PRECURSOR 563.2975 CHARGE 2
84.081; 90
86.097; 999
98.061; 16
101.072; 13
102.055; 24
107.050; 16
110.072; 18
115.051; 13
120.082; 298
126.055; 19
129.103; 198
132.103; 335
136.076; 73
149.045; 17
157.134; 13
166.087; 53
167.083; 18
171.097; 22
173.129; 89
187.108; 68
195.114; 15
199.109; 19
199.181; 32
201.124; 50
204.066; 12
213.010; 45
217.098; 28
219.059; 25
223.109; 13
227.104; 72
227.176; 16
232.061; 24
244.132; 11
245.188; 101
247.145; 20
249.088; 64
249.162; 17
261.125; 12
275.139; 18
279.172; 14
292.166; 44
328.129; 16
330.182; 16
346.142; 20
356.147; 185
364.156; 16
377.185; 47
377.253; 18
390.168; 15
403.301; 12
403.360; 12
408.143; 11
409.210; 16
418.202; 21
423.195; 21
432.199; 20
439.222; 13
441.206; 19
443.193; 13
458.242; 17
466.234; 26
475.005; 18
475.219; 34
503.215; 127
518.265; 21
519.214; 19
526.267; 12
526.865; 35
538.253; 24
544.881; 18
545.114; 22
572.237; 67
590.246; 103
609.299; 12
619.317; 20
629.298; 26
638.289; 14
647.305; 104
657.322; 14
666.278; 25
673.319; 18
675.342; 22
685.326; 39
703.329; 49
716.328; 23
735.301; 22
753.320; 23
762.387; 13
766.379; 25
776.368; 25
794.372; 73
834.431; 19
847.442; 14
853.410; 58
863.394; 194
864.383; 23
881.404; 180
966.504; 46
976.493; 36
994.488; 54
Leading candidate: KYPEEFSLL (0.99)
Calculated mass: 1124.5754 Da; Intensity explained: 69%; Backbone bonds with an ion: 6 of 8; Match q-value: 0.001; From protein: Spermatogenesis-associated serine-rich protein 1 (SPATS1, Q496A3); Species: Homo sapiens; Neutral mass: 1124.580 Da; Order taken from the database: K1-Y2, P3-E4
Interpreted peaks:
immonium K-NH3	84.081
immonium L/I	86.097
immonium E	102.055
immonium F	120.082
y1	132.103
immonium Y	136.076
SL-CO internal	173.129
PE-CO internal	199.109
SL internal	201.124
PE internal	227.104
y2-H2O	227.176
y2	245.188
YP internal	261.125
b2-NH3	275.139
b2	292.166
PEE internal	356.147
YPE internal	390.168
b7-H2O²⁺	432.199
b7²⁺	441.206
PEEF internal	503.215
b4	518.265
YPEE internal	519.214
PEEFS internal	590.246
b5-H2O	629.298
b5	647.305
PEEFSL internal	703.329
a6	766.379
b6-H2O	776.368
b6	794.372
y7	834.431
a7	853.410
b7-H2O	863.394
b7-NH3	864.383
b7	881.404
b8-H2O	976.493
b8	994.488

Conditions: Sample from Homo sapiens. Experimental condition: extract: MHC class I immunoprecipitated peptides. Prep note: protease digestion skipped. These spectra were measured on orbitrap.